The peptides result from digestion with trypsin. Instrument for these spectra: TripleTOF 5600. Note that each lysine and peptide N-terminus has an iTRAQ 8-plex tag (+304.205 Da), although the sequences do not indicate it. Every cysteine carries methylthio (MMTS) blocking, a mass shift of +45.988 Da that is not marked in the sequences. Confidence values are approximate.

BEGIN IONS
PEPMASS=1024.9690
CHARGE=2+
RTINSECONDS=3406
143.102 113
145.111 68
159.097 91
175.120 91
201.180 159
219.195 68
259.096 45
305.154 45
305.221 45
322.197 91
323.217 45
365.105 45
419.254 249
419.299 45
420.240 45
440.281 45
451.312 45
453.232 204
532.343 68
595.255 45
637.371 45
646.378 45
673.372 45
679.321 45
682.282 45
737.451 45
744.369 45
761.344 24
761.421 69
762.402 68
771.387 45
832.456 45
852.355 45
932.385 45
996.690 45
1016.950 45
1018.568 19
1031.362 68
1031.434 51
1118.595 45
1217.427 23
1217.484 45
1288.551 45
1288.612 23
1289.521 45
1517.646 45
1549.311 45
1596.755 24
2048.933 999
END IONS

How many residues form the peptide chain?
Number of residues: 14.

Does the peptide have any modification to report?
No, there is none to report.

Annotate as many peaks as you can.
175.120 is y_1; 419.254 is b_1; 453.232 is y_3; 532.343 is b_2; 646.378 is b_3; 744.369 is b_4-NH3; 761.421 is b_4; 832.456 is b_5; 1031.434 is y_8; 1217.484 is y_9; 1288.551 is y_10; 2048.933 is parent

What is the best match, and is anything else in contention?
- NINDAWVCTNDMFR	99%